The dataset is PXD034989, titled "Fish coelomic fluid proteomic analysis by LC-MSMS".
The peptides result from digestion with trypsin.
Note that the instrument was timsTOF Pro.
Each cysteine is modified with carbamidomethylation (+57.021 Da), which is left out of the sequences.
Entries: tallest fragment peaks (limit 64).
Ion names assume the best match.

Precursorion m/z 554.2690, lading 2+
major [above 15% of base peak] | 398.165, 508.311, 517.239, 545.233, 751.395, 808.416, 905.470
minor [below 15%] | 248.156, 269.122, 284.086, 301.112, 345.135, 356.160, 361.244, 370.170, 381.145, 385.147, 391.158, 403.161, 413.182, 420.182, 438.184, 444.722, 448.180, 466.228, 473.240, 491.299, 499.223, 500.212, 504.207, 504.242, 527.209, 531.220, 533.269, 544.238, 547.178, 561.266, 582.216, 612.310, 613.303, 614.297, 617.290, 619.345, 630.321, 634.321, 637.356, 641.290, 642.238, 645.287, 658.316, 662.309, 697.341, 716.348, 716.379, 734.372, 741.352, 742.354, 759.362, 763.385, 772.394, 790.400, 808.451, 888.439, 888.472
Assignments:
248.156,y2
269.122,int(PGN)
301.112,int(GNE)
361.244,y3
391.158,int(NEF)
398.165,int(PGNE)
444.722,y8-17^2+
448.180,int(GNEF)
504.242,int(NEFL)
508.311,y4
545.233,int(PGNEF)
582.216,b6-18
619.345,y5-18
637.356,y5
658.316,int(PGNEFL)
734.372,y6-17
751.395,y6
790.400,y7-18
808.416,y7
888.439,y8-17
905.470,y8
Proposed peptides:
1. DSPGNEFLTK 99%
Calculated mass: 1106.5244 Da; Error: -0.9 ppm; Cleavages seen: 7 of 9; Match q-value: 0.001; Observed mass: 1106.523 Da